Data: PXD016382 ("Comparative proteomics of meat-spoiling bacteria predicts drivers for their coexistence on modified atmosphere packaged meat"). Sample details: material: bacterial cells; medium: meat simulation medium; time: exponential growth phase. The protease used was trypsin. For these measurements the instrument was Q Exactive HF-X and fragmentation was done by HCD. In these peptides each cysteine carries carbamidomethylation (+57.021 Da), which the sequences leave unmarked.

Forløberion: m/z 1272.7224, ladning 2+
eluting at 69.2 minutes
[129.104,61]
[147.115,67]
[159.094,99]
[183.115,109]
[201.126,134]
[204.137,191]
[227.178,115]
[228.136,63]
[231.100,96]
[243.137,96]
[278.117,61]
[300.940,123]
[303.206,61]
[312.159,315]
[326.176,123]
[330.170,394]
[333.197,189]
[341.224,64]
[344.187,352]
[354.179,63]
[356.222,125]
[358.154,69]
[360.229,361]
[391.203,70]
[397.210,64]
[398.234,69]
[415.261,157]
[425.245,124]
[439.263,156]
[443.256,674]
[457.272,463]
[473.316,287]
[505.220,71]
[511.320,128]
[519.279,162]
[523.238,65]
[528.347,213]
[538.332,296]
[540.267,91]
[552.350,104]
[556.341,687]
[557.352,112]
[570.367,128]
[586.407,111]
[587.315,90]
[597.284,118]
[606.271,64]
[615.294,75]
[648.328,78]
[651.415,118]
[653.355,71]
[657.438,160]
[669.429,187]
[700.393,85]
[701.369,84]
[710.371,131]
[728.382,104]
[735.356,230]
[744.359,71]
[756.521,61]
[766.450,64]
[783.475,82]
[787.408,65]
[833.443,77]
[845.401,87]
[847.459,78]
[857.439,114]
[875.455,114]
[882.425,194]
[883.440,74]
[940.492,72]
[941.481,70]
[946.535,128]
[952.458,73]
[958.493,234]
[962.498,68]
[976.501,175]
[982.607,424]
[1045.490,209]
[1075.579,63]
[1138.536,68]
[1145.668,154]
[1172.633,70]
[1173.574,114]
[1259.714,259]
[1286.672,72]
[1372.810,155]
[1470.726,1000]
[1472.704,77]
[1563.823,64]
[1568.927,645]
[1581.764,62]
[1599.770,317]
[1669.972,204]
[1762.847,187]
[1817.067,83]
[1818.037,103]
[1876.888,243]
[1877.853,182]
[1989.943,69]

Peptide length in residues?
The peptide has 25 residues.

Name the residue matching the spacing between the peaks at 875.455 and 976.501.
The residue mass of threonine (T) is 101.048, which matches the gap of 101.046.

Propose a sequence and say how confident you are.
IGSIGGGWFTPVINYPEVAILGVGK (prob. 98%)

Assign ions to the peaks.
129.10 (y1-H2O); 147.12 (y1); 159.09 (Imm-W); 204.14 (y2); 228.14 (int IGG); 303.21 (y3); 326.18 (int PEV); 358.15 (int GGGW); 360.23 (y4); 391.20 (int INY); 473.32 (y5); 586.41 (y6); 657.44 (y7); 710.37 (b8-H2O); 728.38 (b8); 847.46 (a9); 857.44 (b9-H2O); 875.46 (b9); 958.49 (b10-H2O); 976.50 (b10); 982.61 (y10); 1145.67 (y11); 1172.63 (b12); 1259.71 (y12); 1372.81 (y13); 1568.93 (y15); 1669.97 (y16)

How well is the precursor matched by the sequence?
Taking 1272.6967 as the calculated m/z, the error equals +20.2 ppm.

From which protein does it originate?
Dihydrolipoamide acetyltransferase component of pyruvate dehydrogenase complex (CKN69_11240, A0A7Z8G3R1, Carnobacterium divergens), residues 467 to 491 (shared; other genes: 2).

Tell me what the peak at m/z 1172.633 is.
m/z 1172.633 is assigned as b12, that is, the first 12 residues (IGSIGGGWFTPV), charge 1+.

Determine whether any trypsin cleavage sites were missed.
None present.